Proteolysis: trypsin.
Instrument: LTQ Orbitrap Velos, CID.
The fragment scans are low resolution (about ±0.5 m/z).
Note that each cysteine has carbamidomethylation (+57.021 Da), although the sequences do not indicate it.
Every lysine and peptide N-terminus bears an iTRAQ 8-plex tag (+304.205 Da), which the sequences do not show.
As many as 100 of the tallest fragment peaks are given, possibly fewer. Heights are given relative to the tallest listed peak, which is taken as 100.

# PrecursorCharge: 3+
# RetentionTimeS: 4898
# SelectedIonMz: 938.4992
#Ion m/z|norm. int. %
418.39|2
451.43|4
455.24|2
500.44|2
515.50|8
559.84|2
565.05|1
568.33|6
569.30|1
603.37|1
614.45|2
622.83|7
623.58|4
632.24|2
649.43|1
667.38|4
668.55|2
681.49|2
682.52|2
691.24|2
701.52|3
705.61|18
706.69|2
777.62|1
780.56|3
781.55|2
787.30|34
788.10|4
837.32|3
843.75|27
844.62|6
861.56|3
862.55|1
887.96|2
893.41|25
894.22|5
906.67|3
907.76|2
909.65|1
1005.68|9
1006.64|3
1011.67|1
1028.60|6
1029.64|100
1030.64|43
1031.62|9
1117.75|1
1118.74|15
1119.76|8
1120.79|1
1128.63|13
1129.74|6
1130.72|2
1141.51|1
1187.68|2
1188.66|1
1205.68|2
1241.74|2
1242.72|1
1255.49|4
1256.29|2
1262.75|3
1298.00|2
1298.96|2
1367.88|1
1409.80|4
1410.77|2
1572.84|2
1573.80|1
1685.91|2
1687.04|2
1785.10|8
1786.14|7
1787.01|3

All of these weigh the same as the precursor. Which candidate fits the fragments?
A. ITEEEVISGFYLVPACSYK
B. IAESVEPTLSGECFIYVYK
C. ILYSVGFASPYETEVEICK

A, i.e. ITEEEVISGFYLVPACSYK. Matched b and y ion counts: 20 for A, 7 for B and 4 for C.

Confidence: 99%
Labelled peaks:
y6 1029.64
y6 M+1 1030.64
b11^2+ 787.30
b12^2+ 843.75
b13^2+ 893.41
b10^2+ 705.61
b7 1118.74
y7 1128.63
b6 1005.68
y6^2+ 515.50
b13 1785.10
b7 M+1 1119.76
b13 M+1 1786.14
y7 M+1 1129.74
b10 1409.80
y1 451.43
b9 1262.75
y4 861.56
b6 M+1 1006.64
b5 906.67
y3 701.52
b10 M+1 1410.77
b12 1685.91
y8 1241.74
b8 1205.68
b1 418.39
b9^2+ 632.24
y2 614.45
b5 M+1 907.76
b12 M+1 1687.04
y8 M+1 1242.72
y4 M+1 862.55